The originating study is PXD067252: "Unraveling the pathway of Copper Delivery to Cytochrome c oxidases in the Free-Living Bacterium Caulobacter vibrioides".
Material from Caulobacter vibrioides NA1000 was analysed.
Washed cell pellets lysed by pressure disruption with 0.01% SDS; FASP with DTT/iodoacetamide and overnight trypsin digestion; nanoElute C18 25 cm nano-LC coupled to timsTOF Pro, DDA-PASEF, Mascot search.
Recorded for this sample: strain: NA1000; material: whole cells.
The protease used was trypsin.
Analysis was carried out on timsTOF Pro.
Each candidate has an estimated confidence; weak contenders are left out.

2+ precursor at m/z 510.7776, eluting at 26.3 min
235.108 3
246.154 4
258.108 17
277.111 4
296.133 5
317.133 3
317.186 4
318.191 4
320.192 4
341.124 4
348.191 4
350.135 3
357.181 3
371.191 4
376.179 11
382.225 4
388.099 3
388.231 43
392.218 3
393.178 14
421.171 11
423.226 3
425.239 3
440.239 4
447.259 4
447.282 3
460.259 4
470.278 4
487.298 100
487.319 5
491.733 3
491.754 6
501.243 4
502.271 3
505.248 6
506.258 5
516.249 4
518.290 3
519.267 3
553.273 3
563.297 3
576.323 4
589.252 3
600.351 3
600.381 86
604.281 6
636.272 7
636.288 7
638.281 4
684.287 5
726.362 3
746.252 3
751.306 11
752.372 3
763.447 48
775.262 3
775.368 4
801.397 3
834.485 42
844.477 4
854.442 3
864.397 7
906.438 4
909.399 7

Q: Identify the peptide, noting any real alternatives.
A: GEAYIVAAAR (almost certain)

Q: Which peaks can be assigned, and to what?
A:
y2: 246.154
y4: 388.231
y5: 487.298
y6: 600.381
y7: 763.447
y7++: 382.225
y8: 834.485
b3: 258.108
b4: 421.171
y5-NH3: 470.278
b5-H2O: 516.249
a4: 393.178
precursor-NH3++: 502.271
int(AY): 235.108
int(AYI): 348.191
int(AYIV): 447.259

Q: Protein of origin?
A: 3-ketoacyl-CoA thiolase (CCNA_00820, A0A0H3C6D4), residues 2 to 11.